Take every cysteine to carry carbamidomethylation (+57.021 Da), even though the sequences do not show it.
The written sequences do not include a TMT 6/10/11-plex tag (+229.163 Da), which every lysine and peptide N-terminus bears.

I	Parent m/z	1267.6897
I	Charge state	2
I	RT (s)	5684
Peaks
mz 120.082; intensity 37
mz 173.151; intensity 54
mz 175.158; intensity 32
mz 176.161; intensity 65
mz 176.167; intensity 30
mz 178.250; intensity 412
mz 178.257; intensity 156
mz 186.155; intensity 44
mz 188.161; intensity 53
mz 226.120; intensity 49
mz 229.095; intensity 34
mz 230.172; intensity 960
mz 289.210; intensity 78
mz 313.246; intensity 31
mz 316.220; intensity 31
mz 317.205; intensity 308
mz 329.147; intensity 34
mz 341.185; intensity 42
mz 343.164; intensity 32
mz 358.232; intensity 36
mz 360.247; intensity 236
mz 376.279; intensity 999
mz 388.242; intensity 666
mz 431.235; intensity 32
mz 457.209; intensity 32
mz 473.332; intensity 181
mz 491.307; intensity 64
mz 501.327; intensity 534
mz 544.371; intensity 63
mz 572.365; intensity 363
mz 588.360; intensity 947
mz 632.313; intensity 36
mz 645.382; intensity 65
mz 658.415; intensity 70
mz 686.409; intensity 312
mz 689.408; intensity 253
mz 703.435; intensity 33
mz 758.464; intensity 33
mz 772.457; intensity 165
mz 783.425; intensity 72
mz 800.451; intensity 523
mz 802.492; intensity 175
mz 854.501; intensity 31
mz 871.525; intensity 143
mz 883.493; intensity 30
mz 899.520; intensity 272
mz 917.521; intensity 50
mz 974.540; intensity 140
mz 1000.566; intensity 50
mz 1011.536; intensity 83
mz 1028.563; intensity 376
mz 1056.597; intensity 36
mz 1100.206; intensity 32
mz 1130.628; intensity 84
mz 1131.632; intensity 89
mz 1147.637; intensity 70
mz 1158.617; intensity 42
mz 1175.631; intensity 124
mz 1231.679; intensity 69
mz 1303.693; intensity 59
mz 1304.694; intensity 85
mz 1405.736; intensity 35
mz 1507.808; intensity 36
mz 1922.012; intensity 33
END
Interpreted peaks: 376.279: y1, 491.307: y2, 588.360: y3, 689.408: y4, 802.492: y5, 917.521: y6, 974.540: y7, 1130.628: y9, 1231.679: y10, 317.205: b1, 388.242: b2, 501.327: b3, 572.365: b4, 686.409: b5, 800.451: b6, 899.520: b7, 1028.563: b8, 1175.631: b9, 1303.693: b10, 783.425: b6-NH3, 1011.536: b8-NH3, 1158.617: b9-NH3, 289.210: a1, 360.247: a2, 473.332: a3, 544.371: a4, 658.415: a5, 772.457: a6, 871.525: a7, 1000.566: a8, 1147.637: a9, 229.095: internal NN, 329.147: internal GVGD, 343.164: internal NVE, 457.209: internal NNVE, 120.082: imm(F), 230.172: intact tag, 1131.632: y9 isotope, 1304.694: b10 isotope
Peptide: SALANNVEFQTGVGDITPDK
How sure: firm
Formula: C105[13C]8H182N26[15N]2O37
Monoisotopic mass: 2533.3430 Da
Explained intensity: 86%
Bonds covered: 18 of 19
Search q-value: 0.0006
Protein: Putative cell wall binding repeat 2-containing protein (Dhaf_4483, B8FWI6)
Position in protein: 439-458
Organism: Desulfitobacterium hafniense
Observed mass: 2533.365 Da

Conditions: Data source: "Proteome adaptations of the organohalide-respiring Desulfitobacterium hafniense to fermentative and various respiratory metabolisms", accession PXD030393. The sample was sourced from Desulfitobacterium hafniense DCB-2. Sample details: strain: DCB-2; material: cells; extract: OFF-Gel peptide fraction; fraction: 01. Proteolysis: trypsin. For these measurements the instrument was Orbitrap Fusion Lumos and fragmentation was done by HCD.